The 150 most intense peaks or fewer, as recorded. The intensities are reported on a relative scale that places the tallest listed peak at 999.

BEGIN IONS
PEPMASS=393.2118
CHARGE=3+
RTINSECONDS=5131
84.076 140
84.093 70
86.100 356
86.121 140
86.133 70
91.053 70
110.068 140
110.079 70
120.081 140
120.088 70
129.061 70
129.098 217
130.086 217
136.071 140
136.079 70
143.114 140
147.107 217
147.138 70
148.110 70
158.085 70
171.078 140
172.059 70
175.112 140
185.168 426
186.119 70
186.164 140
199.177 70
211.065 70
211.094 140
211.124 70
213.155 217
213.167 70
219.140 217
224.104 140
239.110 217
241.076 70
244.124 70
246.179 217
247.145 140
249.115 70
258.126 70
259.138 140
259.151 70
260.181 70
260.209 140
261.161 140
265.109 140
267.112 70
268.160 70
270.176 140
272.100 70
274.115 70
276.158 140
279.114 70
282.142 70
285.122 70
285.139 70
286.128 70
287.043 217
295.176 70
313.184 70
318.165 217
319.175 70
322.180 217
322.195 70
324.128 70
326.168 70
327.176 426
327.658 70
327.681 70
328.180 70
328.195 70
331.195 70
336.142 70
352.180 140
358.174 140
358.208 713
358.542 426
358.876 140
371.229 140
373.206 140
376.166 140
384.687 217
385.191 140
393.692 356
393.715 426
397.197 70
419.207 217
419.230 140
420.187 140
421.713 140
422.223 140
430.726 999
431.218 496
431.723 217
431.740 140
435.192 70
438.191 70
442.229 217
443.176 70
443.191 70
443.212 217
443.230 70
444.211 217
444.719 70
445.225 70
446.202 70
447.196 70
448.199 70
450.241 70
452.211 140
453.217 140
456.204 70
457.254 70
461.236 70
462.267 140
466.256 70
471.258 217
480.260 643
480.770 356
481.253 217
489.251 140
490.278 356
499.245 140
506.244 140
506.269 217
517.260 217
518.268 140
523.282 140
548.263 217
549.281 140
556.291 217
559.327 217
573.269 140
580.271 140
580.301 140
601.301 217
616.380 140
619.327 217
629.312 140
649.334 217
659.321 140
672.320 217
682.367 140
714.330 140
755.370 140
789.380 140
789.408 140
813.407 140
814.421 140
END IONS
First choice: [Carbamidomethyl]-IVASMLSTGNK
Confidence in the match: very low
Lower-ranked matches: IVASM[Carbamidomethyl]LSTGNK [very low]
Too few site-determining ions to place the modification firmly.
Precursor neutral mass: 1176.614 Da
Interpreted peaks for the leading candidate: 130.086 (y1-NH3) | 147.107 (y1) | 318.165 (y3) | 419.207 (y8^2) | 506.269 (y5) | 619.327 (y6) | 143.114 (a1) | 261.161 (y2) | 270.176 (b2) | 419.230 (y4) | 244.124 (y2-NH3) | 446.202 (y9-NH3^2)

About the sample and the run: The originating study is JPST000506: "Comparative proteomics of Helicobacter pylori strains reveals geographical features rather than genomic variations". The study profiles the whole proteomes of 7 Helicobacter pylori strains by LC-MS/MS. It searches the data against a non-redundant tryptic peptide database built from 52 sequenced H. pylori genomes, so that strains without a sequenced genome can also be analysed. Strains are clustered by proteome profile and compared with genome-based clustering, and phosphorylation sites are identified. The sample: organism: Helicobacter pylori. The sample was digested using trypsin.